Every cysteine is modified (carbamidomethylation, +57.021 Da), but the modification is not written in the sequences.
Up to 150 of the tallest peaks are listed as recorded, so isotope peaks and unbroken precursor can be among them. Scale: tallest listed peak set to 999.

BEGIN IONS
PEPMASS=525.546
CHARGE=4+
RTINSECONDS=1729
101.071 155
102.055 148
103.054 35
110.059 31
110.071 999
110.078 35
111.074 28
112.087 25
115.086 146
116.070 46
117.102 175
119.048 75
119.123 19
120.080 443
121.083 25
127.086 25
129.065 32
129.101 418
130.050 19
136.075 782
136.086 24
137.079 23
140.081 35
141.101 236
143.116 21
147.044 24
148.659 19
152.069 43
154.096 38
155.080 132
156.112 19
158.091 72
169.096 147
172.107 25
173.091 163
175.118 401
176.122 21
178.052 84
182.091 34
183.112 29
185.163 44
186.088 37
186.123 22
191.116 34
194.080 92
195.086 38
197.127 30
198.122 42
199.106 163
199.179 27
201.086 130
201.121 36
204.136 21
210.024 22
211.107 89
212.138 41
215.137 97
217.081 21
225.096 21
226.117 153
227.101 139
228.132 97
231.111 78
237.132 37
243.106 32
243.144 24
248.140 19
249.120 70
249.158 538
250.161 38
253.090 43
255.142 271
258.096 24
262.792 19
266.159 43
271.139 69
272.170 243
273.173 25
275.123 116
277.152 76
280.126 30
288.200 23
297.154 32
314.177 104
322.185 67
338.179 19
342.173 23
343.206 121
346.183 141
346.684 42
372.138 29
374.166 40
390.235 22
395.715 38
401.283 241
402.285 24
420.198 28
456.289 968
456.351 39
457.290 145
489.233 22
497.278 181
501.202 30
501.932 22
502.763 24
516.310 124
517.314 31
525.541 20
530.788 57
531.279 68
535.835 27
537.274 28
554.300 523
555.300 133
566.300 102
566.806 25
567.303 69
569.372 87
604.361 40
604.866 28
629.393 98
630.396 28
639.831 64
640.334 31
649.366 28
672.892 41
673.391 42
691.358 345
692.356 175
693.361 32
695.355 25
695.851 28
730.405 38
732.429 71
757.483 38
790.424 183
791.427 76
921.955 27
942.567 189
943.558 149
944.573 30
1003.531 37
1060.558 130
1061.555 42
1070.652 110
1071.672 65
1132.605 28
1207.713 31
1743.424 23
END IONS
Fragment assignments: 110.071: imm. H | 175.118: y1 | 401.283: y3 | 942.567: y8 | 101.071: imm. Q | 102.055: imm. E | 516.310: y4 | 1070.652: y9 | 314.177: internal KGQ | 629.393: y5 | 228.132: b2 | 211.107: b2-NH3 | 158.091: y1-NH3 | 673.391: y11++ iso1 | 672.892: y11++ | 604.361: y10++ | 757.483: y6 | 730.405: y12++ | 1207.713: y10 | 517.314: y4 iso1 | 111.074: imm. H iso1 | 604.866: y10++ iso1 | 630.396: y5 iso1 | 535.835: y9++ | 112.087: imm. R-NH3 | 402.285: y3 iso1 | 288.200: y2 | 176.122: y1 iso1 | 525.541: precursor++++
Plausible peptides:
1. VQAEIVDHHKGQKIDILR | 0.99
Mods: none
Monoisotopic mass: 2098.1647 Da
Intensity explained: 23%
Cleavages seen: 12 of 17
Species: Streptomyces coelicolor
Measured neutral mass: 2098.155 Da

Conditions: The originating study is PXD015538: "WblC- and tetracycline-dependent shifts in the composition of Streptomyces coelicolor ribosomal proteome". The material is from Streptomyces coelicolor A3(2). The study tests whether the antibiotic-responsive transcription factor WblC (WhiB7) changes the protein composition of ribosomes during tetracycline stress in Streptomyces coelicolor. 70S ribosome fractions from untreated wild type, tetracycline-treated wild type and tetracycline-treated ΔwblC cells were compared by label-free quantitative proteomics. Recorded for this sample: strain: A3(2); material: 70S ribosome fraction; genotype: wblC deletion mutant; treatment: tetracycline; dose: 0.25 µg/ml; time: 2 h. Protein digestion was performed with trypsin. Tandem mass spectra were obtained on Q Exactive by means of HCD fragmentation.